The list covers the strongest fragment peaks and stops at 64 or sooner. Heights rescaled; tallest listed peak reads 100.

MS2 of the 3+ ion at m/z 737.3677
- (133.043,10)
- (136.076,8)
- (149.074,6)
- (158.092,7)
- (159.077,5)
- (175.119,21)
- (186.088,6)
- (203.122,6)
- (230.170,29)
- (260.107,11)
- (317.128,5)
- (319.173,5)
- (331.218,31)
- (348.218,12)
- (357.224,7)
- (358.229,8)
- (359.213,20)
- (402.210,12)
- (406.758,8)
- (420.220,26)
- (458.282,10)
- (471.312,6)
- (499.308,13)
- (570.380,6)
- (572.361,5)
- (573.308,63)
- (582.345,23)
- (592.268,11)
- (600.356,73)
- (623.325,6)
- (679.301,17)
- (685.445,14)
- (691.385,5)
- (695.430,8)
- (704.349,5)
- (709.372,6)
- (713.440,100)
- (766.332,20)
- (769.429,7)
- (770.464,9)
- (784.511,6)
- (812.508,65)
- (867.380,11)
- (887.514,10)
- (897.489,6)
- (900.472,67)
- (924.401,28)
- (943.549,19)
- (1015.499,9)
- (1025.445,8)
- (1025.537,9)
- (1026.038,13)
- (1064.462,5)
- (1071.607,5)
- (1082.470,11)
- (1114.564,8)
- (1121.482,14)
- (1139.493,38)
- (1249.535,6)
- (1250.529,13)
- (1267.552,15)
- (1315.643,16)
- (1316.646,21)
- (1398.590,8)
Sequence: (tmt)-TPATIVMQGGTGTSSGDTSGR (almost certain)
Modifications: a TMT 6/10/11-plex tag on the N-terminus; Elemental formula: C86[13C]4H153N26[15N]O35S; Calculated mass: 2209.0848 Da; Matched intensity: 66%; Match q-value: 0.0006; Stretches of unproven order: P2-A3, G16-D17, S19-G20
What each peak is: 713.44 b5, 600.36 b4, 812.51 b6, 1139.49 y13, 331.22 b1, 230.17 intact tag, 924.40 y10, 420.22 y4, 582.35 b4-H2O, 175.12 y1, 766.33 y8, 943.55 b7, 679.30 y7, 1267.55 y14, 685.45 a5, 1121.48 y13-H2O, 1250.53 y14-NH3, 499.31 b3, 402.21 y4-H2O, 1082.47 y12, 260.11 int(MQ), 867.38 y9, 592.27 y6, 1025.45 y11, 695.43 b5-H2O, 1398.59 y15, 158.09 y1-NH3, 1249.54 y14-H2O, 471.31 a3, 784.51 a6, 186.09 int(QG), 319.17 y3, 572.36 a4, 317.13 int(MQG), 159.08 int(GT), 1071.61 b8, 1064.46 y12-H2O

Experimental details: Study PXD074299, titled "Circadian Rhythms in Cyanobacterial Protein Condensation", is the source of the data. Sample from Synechococcus elongatus PCC 7942 = FACHB-805. The sample: strain: PCC 7942; time: dawn; extract: soluble supernatant fraction. Digestion of the proteins employed trypsin. MS instrument: Orbitrap Fusion Lumos | fragmentation: HCD.